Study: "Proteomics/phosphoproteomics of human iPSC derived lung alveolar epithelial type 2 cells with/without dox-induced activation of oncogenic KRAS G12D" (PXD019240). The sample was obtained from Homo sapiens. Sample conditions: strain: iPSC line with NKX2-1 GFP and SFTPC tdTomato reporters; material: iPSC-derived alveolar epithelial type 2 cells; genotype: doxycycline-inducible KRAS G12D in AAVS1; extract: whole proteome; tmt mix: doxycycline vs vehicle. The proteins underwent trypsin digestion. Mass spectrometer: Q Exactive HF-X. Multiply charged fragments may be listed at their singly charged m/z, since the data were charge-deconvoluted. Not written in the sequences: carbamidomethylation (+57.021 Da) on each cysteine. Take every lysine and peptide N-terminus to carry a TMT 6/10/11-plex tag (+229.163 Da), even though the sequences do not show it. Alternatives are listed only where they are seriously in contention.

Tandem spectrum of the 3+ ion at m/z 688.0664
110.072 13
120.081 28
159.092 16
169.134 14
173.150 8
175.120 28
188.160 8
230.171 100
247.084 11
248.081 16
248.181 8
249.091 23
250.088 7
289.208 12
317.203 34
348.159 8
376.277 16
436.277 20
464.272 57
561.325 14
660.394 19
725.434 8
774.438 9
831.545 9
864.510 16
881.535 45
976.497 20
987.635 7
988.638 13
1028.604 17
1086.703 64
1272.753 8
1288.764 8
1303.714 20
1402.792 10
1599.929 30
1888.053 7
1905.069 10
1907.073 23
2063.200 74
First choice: SFPVNSDVGVLKWR (99%)
Mods: only the fixed ones; Calculated mass: 2061.1777 Da; Intensity explained: 52%; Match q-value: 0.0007; Protein match: Coatomer subunit delta (ARCN1, P48444); Position in protein: 352-365; Stretches of unproven order: S6-D7, G9-V10, L11-W13
Peak assignments: 175.12 (y1) | 831.55 (y4) | 987.64 (y6) | 1086.70 (y7) | 1288.76 (y9) | 317.20 (b1) | 464.27 (b2) | 561.33 (b3) | 660.39 (b4) | 774.44 (b5) | 976.50 (b7) | 289.21 (a1) | 436.28 (a2) | 120.08 (imm. F) | 159.09 (imm. W) | 230.17 (whole tag)